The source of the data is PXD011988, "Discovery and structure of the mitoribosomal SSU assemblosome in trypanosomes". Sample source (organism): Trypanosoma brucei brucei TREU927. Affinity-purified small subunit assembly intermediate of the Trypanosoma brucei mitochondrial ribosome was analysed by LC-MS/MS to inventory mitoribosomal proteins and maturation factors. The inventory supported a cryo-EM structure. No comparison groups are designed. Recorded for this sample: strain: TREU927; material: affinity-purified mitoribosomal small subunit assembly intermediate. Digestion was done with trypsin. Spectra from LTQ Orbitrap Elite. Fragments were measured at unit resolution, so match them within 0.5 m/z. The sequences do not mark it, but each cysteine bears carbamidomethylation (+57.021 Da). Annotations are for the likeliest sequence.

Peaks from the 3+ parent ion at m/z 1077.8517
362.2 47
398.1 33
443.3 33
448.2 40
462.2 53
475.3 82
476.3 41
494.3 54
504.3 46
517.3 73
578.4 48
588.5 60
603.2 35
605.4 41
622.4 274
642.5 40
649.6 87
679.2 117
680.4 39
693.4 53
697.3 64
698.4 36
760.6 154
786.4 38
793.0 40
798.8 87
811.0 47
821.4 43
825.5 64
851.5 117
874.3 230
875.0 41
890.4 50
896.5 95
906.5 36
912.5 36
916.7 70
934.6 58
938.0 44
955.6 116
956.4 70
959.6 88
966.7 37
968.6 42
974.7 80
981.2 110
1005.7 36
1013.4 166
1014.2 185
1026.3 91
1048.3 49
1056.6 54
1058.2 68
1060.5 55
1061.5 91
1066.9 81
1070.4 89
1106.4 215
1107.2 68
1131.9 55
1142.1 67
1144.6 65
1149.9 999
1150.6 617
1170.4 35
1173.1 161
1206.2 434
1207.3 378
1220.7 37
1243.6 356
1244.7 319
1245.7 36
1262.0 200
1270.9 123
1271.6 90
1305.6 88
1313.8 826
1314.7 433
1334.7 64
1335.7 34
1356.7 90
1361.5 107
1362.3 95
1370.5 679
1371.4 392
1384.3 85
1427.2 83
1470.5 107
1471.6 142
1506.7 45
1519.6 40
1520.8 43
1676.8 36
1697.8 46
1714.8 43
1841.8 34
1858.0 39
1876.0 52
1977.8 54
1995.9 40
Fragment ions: y6 = 697.3, y7 = 825.5, y8 = 896.5, y9++ = 517.3, y11 = 1243.6, y11++ = 622.4, y12 = 1356.7, y13 = 1519.6, y13++ = 760.6, y16++ = 874.3, y17++ = 955.6, y18++ = 1013.4, y19++ = 1106.4, y20++ = 1149.9, y21++ = 1206.2, y23++ = 1313.8, y24++ = 1370.5, y25++ = 1427.2, y26++ = 1470.5, b6 = 693.4, b7 = 821.4, b8 = 934.6, b16 = 1876.0, b3-H2O = 362.2, b4-H2O = 475.3, b11-NH3 = 1305.6, a8 = 906.5, y6-H2O or y12++ = 679.2, y24-H2O++ or y24-NH3++ = 1361.5, y6 isotope = 698.4, y11 isotope = 1244.7, y13 isotope = 1520.8
ID: YESILSQLSWDYGAVYIPLHAQCTDSSK
Confidence: 99%
PTMs: only the fixed ones; Formula: C145H215N35O47S; Theoretical neutral mass: 3230.5230 Da; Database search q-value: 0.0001; From protein: AB hydrolase-1 domain-containing protein (Tb07.15M23.630, Q57Y49)